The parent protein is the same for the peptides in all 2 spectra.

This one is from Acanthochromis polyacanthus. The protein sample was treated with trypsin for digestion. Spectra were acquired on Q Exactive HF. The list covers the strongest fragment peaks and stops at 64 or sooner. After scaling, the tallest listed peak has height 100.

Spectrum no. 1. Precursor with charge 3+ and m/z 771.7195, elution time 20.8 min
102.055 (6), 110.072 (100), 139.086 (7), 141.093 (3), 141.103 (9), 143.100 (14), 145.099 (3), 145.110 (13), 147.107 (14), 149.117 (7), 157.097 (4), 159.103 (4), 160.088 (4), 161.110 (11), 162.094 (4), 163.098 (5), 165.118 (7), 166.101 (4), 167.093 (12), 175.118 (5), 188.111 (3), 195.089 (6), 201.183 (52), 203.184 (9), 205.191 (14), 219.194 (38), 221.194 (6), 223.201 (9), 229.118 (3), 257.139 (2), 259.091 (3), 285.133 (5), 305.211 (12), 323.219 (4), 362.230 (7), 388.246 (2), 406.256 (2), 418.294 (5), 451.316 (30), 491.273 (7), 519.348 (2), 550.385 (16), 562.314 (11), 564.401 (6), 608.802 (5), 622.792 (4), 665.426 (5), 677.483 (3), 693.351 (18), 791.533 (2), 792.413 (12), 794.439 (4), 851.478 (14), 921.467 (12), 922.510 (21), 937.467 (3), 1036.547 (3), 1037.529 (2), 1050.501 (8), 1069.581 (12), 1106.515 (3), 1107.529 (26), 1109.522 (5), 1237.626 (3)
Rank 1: [iTRAQ8plex]-GEAMVEEGHFAGEDVK[iTRAQ8plex]
How sure: probable, 90%
Ion assignments: 110.07 H immonium | 451.32 y1 | 1107.53 b8 | 922.51 y6 | 693.35 b4 | 550.39 y2 | 851.48 y5 | 1069.58 y7 | 305.21 whole tag | 792.41 b5 | 921.47 b6 | 562.31 b3 | 1050.50 b7 | 491.27 b2 | 362.23 b1 | 102.06 E immonium | 285.13 internal HF | 622.79 b9++ | 794.44 y4 | 229.12 internal VE | 259.09 internal EE | 257.14 internal HF-CO

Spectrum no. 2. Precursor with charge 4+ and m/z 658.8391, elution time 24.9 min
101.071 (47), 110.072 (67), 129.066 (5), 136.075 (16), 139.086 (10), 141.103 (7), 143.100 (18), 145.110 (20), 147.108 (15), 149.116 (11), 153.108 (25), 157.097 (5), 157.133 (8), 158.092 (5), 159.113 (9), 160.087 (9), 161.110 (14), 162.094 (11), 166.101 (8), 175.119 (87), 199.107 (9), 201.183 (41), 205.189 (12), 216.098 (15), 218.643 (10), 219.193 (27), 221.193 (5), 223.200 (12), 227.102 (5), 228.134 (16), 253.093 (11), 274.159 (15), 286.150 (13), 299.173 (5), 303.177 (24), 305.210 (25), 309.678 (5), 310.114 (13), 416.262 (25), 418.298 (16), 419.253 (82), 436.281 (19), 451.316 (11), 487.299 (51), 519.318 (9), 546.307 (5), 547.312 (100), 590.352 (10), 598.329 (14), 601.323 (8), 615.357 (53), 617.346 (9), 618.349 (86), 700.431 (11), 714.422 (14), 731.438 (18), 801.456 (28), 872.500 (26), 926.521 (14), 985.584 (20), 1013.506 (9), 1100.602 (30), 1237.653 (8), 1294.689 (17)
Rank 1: [iTRAQ8plex]-NQALNTDNYGHDLASVQALQR
How sure: secure, 99%
Ion assignments: 547.31 b2 | 175.12 y1 | 618.35 b3 | 419.25 b1 | 110.07 H immonium | 615.36 y5 | 487.30 y4 | 101.07 Q immonium | 1100.60 y10 | 801.46 y7 | 872.50 y8 | 305.21 whole tag | 416.26 y3 | 303.18 y2 | 985.58 y9 | 731.44 b4 | 1294.69 y12 | 136.08 Y immonium | 228.13 internal LN | 216.10 internal NT | 598.33 y5-NH3 | 714.42 y6 | 310.11 internal GHD | 286.15 y2-NH3 | 253.09 internal HD | 590.35 a3 | 519.32 a2 | 1237.65 y11 | 601.32 b3-NH3 | 158.09 y1-NH3 | 299.17 internal ALN

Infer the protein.
Spectrin alpha chain, non-erythrocytic 1 (A0A3Q1EVZ1).